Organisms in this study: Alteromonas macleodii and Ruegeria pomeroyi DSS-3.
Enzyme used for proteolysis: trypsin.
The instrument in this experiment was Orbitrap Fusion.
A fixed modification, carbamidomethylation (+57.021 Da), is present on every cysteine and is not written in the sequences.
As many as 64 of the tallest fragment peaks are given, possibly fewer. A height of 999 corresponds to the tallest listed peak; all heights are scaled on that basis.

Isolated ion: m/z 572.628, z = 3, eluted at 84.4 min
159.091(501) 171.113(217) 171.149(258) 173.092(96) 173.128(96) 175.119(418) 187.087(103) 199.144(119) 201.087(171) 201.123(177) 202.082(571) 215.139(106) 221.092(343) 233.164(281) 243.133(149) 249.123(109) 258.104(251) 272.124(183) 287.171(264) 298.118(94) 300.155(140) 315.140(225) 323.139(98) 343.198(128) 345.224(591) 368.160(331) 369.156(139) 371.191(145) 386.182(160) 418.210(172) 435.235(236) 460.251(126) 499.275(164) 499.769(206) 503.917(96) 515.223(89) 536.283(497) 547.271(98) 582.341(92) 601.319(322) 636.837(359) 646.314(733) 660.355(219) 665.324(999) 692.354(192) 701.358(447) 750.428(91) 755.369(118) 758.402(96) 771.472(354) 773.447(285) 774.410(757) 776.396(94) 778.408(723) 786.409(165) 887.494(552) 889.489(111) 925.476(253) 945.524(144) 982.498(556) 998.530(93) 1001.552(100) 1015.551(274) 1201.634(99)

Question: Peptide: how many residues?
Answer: It contains 16 residues.

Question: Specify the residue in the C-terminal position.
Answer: Arginine, symbol R.

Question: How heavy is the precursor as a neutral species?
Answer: It comes to 1714.862 Da, via (m/z − 1.00728) × 3.

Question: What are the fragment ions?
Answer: y7 = 774.410 | y6 = 646.314 | y3 = 345.224 | b3 = 202.082 | y8 = 887.494 | imm W = 159.091 | y12++ = 701.358 | y1 = 175.119 | y11++ = 636.837 | y10++ = 601.319 | y9 = 1015.551 | GL internal = 171.113 | y9-NH3++ = 499.769 | y12-H2O++ = 692.354 | EA internal = 201.087 | y14++ = 786.409 | y9-H2O++ = 499.275 | AWQ internal = 386.182 | LE internal = 243.133 | GLEA internal = 371.191 | GLE internal = 300.155 | y4 = 460.251 | LE-CO internal = 215.139 | y10 = 1201.634 | EA-CO internal = 173.092 | y9-NH3 = 998.530 | EAWQ internal = 515.223

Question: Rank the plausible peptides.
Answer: SGGLEAWQIKGEDGLR - 99%
Probable second peptide in the scan: YGFIETPYR/2 at m/z 573.28, with b2 = 221.092 | b3 = 368.160 | y3 = 435.235 | y4 = 536.283 | y5 = 665.324 | y6 = 778.408 | y7 = 925.476 | y8 = 982.498